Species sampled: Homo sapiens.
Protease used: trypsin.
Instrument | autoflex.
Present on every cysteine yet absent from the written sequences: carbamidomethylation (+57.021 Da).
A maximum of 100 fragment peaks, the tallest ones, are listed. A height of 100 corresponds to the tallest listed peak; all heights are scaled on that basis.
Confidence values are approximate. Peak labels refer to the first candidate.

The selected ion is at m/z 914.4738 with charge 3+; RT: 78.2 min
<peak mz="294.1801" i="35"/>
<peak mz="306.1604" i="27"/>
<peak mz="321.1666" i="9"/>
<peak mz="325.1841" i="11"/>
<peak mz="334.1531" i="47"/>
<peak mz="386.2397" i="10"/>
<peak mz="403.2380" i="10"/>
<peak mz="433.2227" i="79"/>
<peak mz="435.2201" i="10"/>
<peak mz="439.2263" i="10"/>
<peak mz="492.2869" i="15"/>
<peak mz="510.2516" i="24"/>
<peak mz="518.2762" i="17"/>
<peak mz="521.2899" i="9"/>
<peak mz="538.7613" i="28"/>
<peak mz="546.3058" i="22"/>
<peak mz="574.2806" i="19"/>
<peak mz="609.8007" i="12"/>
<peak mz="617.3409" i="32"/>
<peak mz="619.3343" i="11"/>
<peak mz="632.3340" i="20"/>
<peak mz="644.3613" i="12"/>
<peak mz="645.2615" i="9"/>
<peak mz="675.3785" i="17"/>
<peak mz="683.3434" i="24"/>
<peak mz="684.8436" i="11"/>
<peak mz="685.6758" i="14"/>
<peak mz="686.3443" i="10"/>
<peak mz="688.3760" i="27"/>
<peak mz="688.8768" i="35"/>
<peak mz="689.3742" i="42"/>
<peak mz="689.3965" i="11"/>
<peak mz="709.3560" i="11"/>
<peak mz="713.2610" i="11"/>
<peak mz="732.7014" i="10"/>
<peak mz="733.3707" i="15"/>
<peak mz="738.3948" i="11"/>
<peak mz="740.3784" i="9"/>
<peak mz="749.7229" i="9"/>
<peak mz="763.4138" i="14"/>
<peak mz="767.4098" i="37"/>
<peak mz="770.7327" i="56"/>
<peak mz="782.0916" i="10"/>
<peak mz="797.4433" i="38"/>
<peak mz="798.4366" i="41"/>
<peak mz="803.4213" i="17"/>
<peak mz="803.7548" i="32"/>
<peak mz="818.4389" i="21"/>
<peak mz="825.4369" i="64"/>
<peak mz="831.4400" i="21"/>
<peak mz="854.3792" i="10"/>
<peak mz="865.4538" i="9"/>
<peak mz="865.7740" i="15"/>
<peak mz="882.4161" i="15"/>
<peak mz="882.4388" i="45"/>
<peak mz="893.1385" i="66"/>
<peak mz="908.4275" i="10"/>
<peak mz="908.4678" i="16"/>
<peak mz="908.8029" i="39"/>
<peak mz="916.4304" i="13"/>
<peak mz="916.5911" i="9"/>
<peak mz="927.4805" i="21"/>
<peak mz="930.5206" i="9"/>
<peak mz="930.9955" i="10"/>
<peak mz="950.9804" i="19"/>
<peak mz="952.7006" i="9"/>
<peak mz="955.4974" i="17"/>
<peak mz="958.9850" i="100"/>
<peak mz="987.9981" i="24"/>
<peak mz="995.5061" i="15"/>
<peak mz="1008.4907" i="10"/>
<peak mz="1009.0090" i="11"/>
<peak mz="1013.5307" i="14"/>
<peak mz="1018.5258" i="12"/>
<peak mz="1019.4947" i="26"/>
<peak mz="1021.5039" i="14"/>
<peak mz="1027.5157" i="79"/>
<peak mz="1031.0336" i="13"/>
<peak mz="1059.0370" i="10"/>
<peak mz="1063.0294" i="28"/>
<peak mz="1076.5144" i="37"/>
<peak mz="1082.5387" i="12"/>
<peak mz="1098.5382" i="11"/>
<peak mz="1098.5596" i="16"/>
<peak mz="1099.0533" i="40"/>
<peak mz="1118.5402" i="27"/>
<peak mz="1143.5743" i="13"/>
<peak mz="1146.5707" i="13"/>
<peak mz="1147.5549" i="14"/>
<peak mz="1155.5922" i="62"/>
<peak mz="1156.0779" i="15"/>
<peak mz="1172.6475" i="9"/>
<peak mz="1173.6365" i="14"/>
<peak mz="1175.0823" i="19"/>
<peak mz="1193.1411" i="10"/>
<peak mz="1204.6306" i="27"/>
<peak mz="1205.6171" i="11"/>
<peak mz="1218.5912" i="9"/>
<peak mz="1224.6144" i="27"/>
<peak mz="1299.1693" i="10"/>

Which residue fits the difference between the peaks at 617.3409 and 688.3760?
The gap is 71.0351, which matches alanine (A), residue mass 71.0371.

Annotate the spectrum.
294.1801 is y2 +FK, 767.4098 is y7, 882.4388 is y8 +D, 1019.4947 is y9 +H, 510.2516 is y9^2+, 1076.5144 is y10 +G, 538.7613 is y10^2+, 1147.5549 is y11 +A, 574.2806 is y11^2+, 1218.5912 is y12 +A, 609.8007 is y12^2+, 958.9850 is y18^2+, 1027.5157 is y19^2+ +H, 1063.0294 is y20^2+ +A, 1098.5596 is y21^2+ +A, 1204.6306 is y23^2+ +VL, 803.4213 is y23^3+, 334.1531 is b2 +FW, 433.2227 is b3 +V, 546.3058 is b4 +L, 617.3409 is b5 +A, 688.3760 is b6 +A, 825.4369 is b7 +H, 632.3340 is b11^2+, 688.8768 is b12^2+ +L, 987.9981 is b18^2+, 1118.5402 is b21^2+ +GGM(+15.99), 1175.0823 is b22^2+ +I, 1224.6144 is b23^2+ +V, 818.4389 is y8-64, 955.4974 is y9-64, 1031.0336 is y20-64^2+, 1146.5707 is y22-17^2+, 1018.5258 is b9-18, 306.1604 is a2, 797.4433 is a7, 893.1385 is prec-64^3+, 908.4678 is prec-18^3+, 908.8029 is prec-17^3+, 325.1841 is int PNL, 439.2263 is int PNLN, 689.3742 is b12^2+ isotope, 803.7548 is y23^3+ isotope, 1099.0533 is y21^2+ isotope

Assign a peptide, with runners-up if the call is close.
  FWVLAAHPNLNLFAAGHDGGM(+15.99)IVFK | high